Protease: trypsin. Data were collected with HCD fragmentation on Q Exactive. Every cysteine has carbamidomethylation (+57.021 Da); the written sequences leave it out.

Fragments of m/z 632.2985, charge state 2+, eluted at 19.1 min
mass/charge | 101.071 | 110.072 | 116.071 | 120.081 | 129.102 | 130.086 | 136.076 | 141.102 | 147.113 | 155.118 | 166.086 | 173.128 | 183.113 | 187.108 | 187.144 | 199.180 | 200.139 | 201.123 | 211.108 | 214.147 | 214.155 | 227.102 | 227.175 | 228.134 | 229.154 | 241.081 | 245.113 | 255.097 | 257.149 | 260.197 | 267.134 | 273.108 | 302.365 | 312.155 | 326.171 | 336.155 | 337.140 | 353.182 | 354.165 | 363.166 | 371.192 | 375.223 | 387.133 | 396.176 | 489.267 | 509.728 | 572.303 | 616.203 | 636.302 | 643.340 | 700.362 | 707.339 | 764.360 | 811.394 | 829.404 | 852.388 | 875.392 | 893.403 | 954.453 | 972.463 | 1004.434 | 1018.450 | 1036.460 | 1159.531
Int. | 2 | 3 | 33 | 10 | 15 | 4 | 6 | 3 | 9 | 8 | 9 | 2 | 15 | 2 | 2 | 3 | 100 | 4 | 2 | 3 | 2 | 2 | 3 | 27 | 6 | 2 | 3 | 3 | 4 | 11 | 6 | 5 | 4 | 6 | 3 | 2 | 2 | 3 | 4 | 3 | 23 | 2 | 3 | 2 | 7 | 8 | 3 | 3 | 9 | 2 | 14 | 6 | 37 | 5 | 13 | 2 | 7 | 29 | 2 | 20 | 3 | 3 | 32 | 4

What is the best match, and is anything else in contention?
NLE[+14.0157]EGAM[+15.9949]NDLK
Conf.: probable

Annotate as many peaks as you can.
147.113 = y1, 260.197 = y2, 375.223 = y3, 489.267 = y4, 636.302 = y5, 707.339 = y6, 764.360 = y7, 893.403 = y8, 1036.460 = y9, 228.134 = b2, 371.192 = b3, 129.102 = y1-H2O, 130.086 = y1-NH3, 572.303 = y5-CH4SO, 643.340 = y6-CH4SO, 700.362 = y7-CH4SO, 829.404 = y8-CH4SO, 875.392 = y8-H2O, 972.463 = y9-CH4SO, 1018.450 = y9-H2O, 509.728 = y9-H2O++, 211.108 = b2-NH3, 353.182 = b3-H2O, 354.165 = b3-NH3, 200.139 = a2, 229.154 = internal LE[+14.0157]-CO, 245.113 = internal E[+14.0157]E-CO, 255.097 = internal E[+14.0157]E-H2O, 257.149 = internal LE[+14.0157], 273.108 = internal E[+14.0157]E

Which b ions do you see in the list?
b2 and b3.

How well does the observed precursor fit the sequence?
The m/z should be 632.2979 in theory, so the error is +0.9 ppm.